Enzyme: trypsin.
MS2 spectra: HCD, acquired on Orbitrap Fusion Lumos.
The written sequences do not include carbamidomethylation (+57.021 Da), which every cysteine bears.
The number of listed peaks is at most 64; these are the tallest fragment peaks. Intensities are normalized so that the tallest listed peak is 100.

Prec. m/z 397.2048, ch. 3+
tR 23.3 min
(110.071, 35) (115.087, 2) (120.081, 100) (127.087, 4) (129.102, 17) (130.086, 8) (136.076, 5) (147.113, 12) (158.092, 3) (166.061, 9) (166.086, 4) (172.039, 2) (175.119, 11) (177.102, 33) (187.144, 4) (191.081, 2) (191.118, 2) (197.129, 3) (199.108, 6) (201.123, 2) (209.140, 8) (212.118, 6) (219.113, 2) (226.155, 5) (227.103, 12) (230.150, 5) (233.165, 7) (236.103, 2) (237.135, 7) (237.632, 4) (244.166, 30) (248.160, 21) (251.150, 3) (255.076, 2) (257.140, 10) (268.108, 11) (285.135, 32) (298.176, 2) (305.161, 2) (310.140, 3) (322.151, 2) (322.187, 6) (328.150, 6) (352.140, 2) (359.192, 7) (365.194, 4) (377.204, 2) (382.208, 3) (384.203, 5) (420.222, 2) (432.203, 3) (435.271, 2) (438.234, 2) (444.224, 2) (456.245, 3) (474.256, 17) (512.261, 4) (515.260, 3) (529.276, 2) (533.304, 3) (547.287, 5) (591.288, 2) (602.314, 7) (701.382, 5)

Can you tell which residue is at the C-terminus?
K = lysine.

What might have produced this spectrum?
- GFFHVGAPETK 99%

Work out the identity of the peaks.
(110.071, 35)[H immonium] (115.087, 2)[n/a] (120.081, 100)[F immonium] (127.087, 4)[n/a] (129.102, 17)[y1-H2O] (130.086, 8)[y1-NH3] (136.076, 5)[n/a] (147.113, 12)[y1] (158.092, 3)[n/a] (166.061, 9)[n/a] (166.086, 4)[n/a] (172.039, 2)[n/a] (175.119, 11)[n/a] (177.102, 33)[a2] (187.144, 4)[n/a] (191.081, 2)[n/a] (191.118, 2)[n/a] (197.129, 3)[n/a] (199.108, 6)[internal-PE-CO] (201.123, 2)[n/a] (209.140, 8)[internal-HV-CO] (212.118, 6)[n/a] (219.113, 2)[n/a] (226.155, 5)[n/a] (227.103, 12)[internal-PE] (230.150, 5)[y2-H2O] (233.165, 7)[n/a] (236.103, 2)[n/a] (237.135, 7)[internal-HV] (237.632, 4)[y4++] (244.166, 30)[n/a] (248.160, 21)[y2] (251.150, 3)[n/a] (255.076, 2)[n/a] (257.140, 10)[internal-FH-CO] (268.108, 11)[n/a] (285.135, 32)[internal-FH] (298.176, 2)[n/a] (305.161, 2)[n/a] (310.140, 3)[internal-PET-H2O] (322.151, 2)[n/a] (322.187, 6)[n/a] (328.150, 6)[internal-PET] (352.140, 2)[n/a] (359.192, 7)[y3-H2O] (365.194, 4)[internal-HVGA] (377.204, 2)[y3] (382.208, 3)[n/a] (384.203, 5)[internal-FHV] (420.222, 2)[n/a] (432.203, 3)[internal-FFH] (435.271, 2)[n/a] (438.234, 2)[n/a] (444.224, 2)[n/a] (456.245, 3)[y4-H2O] (474.256, 17)[y4] (512.261, 4)[n/a] (515.260, 3)[n/a] (529.276, 2)[n/a] (533.304, 3)[n/a] (547.287, 5)[n/a] (591.288, 2)[n/a] (602.314, 7)[y6] (701.382, 5)[y7]